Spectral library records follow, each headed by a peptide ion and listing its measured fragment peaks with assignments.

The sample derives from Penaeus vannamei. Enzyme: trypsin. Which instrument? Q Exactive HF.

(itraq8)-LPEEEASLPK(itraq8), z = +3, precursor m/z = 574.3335
548.364, 100.00% "y2"
418.290, 99.71% "b1"
274.685, 38.50% "y2++"
451.312, 32.67% "y1"
1042.529, 19.89% "b7-H2O"
221.194, 18.15%
110.071, 16.24%
203.183, 16.20%
305.207, 15.55% "intact tag"
141.093, 14.89%
773.430, 13.83% "b4"
147.110, 13.64%
485.186, 12.05%
644.384, 11.25% "b3"
902.470, 11.00% "b5"
150.103, 10.95%
356.144, 10.93%
102.055, 10.03% "imm E"
175.119, 9.55%
181.072, 9.06%
219.193, 8.49%
516.290, 7.92%
201.182, 7.43%
178.097, 6.65%
223.200, 6.65%
773.885, 6.55%
227.101, 6.43% "internal-PE"
280.138, 6.38%
390.297, 6.19% "a1"
625.243, 6.17%
774.422, 6.06%
259.091, 5.89% "internal-EE"
732.351, 5.85%
685.419, 5.84%
205.190, 5.72%
1060.544, 5.71% "b7"
351.177, 5.58%
136.076, 5.55%
139.086, 5.44%
869.540, 5.08%
159.104, 4.57%
160.087, 4.57%
149.116, 4.46%
334.148, 4.27%
547.363, 4.20%
183.077, 4.15%
209.139, 4.15%
145.099, 4.14%
252.097, 4.13%
557.333, 4.08%
378.171, 4.06%
153.077, 4.01%
237.135, 4.00%
693.284, 3.80%
282.172, 3.79%
748.477, 3.78% "y4"
104.053, 3.77%
973.510, 3.76% "b6"
253.079, 3.74%
417.296, 3.58%
241.081, 3.55% "internal-EE-H2O"
143.100, 3.49%
323.219, 3.45%
157.133, 3.40%
Chance of being right: 99%

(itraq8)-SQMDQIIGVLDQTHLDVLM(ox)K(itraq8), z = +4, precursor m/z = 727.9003
894.426, 100.00% "b5"
1007.509, 42.60% "b6"
219.192, 41.21%
451.315, 34.11% "y1"
766.367, 34.03% "b4"
520.299, 31.15% "b2"
201.181, 27.54%
894.996, 23.85% "y13++"
651.340, 23.75% "b3"
504.257, 18.73%
862.995, 17.04% "y13-CH4SO++"
305.210, 16.72% "intact tag"
816.951, 16.21% "y11++"
145.099, 15.98%
244.092, 15.00% "internal-DQ"
143.099, 14.34%
534.353, 14.29% "y2-CH4SO"
104.053, 12.62% "imm M"
110.071, 12.33% "imm H"
484.739, 11.93%
159.091, 11.87%
1177.629, 11.85% "b8"
598.348, 11.71% "y2"
411.208, 11.48%
392.244, 11.15% "b1"
951.527, 10.94% "y14++"
925.536, 10.83% "y5"
133.060, 10.17%
785.451, 10.14%
760.403, 9.93% "y10++"
383.686, 9.89%
156.076, 9.87%
247.074, 9.03% "internal-MD"
647.428, 8.81%
664.423, 8.78%
861.527, 8.69% "y5-CH4SO"
270.181, 8.58% "internal-IGV"
979.506, 8.56%
1153.702, 8.45%
919.526, 8.38%
1038.601, 8.34% "y6"
711.433, 7.82% "y3"
251.649, 7.33%
866.439, 7.23%
136.075, 7.10%
447.715, 7.06%
101.071, 6.89% "imm Q"
605.809, 6.84%
541.278, 6.84%
588.341, 6.79% "y7++"
605.318, 6.77%
1010.545, 6.62%
331.160, 6.37%
751.376, 6.37%
893.415, 6.30%
974.614, 6.23% "y6-CH4SO"
1175.669, 6.18% "y7"
864.472, 5.91%
922.467, 5.89%
1051.547, 5.87%
703.886, 5.85%
565.358, 5.72%
1050.556, 5.55%
926.528, 5.51%
Chance of being right: 99%

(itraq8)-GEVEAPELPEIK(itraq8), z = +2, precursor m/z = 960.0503
719.386, 100.00% "b4"
201.182, 98.20%
790.437, 96.50%
491.275, 89.77% "b2"
451.316, 71.27% "y1"
219.192, 68.90%
1129.630, 66.97%
1016.517, 51.62% "b7"
590.341, 48.52% "b3"
145.099, 37.41%
227.102, 35.95% "internal-PE"
362.232, 31.64% "b1"
564.400, 30.50% "y2"
1614.889, 29.11%
340.186, 27.98% "internal-PEL"
572.311, 26.03%
143.101, 24.37%
463.278, 22.25% "a2"
305.210, 20.31% "intact tag"
554.298, 16.30%
762.430, 15.01%
163.111, 14.74%
145.110, 14.24%
1200.710, 13.96% "y8"
903.586, 13.44% "y5"
562.350, 13.39% "a3"
143.110, 12.68%
691.387, 11.14% "a4"
1355.697, 9.46% "b10"
1101.604, 9.22%
161.110, 8.96%
1111.608, 8.01%
988.530, 7.93%
1201.728, 7.86%
789.436, 7.68%
718.382, 7.29%
825.464, 7.17%
486.291, 7.09%
490.275, 6.59%
1329.744, 6.35% "y9"
911.489, 6.25%
199.107, 6.05% "internal-PE-CO"
251.142, 5.88%
1428.840, 5.47%
566.286, 5.38%
188.110, 5.24%
233.132, 5.19%
156.077, 5.05%
426.204, 4.98%
1468.764, 4.89% "b11"
589.345, 4.76%
294.180, 4.67%
322.176, 4.63% "internal-PEL-H2O"
1701.914, 4.53%
313.121, 4.38%
679.365, 4.38% "internal-PELPEI"
1776.986, 4.33%
501.202, 4.31%
298.138, 4.26% "internal-EAP"
346.215, 4.24%
141.093, 4.19%
215.121, 4.08%
772.409, 4.08% "b5-H2O"
220.193, 4.07%
Chance of being right: 99%